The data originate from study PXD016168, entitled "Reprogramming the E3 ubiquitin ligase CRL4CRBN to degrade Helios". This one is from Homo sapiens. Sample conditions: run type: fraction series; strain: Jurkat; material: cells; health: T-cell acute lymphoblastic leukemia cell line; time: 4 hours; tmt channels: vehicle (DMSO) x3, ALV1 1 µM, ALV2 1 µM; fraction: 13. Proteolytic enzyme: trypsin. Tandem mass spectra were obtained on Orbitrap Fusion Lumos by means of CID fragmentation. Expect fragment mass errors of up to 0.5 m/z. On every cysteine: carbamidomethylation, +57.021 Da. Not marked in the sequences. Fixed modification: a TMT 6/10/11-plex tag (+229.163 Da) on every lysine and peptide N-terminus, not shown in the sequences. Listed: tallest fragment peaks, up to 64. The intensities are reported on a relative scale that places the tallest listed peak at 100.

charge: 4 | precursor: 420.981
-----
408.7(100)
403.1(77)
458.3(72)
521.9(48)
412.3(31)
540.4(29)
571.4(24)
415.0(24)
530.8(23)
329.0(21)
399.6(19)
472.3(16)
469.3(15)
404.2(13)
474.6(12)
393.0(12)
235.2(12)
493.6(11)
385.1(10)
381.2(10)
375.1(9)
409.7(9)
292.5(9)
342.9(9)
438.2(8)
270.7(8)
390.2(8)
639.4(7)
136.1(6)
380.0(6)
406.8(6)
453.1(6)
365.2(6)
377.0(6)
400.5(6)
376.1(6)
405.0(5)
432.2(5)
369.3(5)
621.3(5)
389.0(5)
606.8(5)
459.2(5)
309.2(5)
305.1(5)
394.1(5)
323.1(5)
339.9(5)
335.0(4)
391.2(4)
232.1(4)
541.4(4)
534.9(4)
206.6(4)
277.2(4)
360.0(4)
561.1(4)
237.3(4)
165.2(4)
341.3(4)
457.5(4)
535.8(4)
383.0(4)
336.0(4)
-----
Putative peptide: LDYGQHVVAGT[Dehydrated]PGR (confidence 90%)
Intensity explained: 51%
Marked peaks: [(136.1, "Imm-Y"), (232.1, "y_2"), (235.2, "y_5++"), (408.7, "y_12+++"), (412.3, "y_4"), (438.2, "y_9++"), (458.3, "b_2"), (459.2, "b_2 13C"), (469.3, "y_5"), (472.3, "b_6++"), (521.9, "b_7++"), (530.8, "y_11++"), (540.4, "y_6"), (541.4, "y_6 13C"), (571.4, "b_8++"), (606.8, "b_9++"), (621.3, "b_3"), (639.4, "y_7")]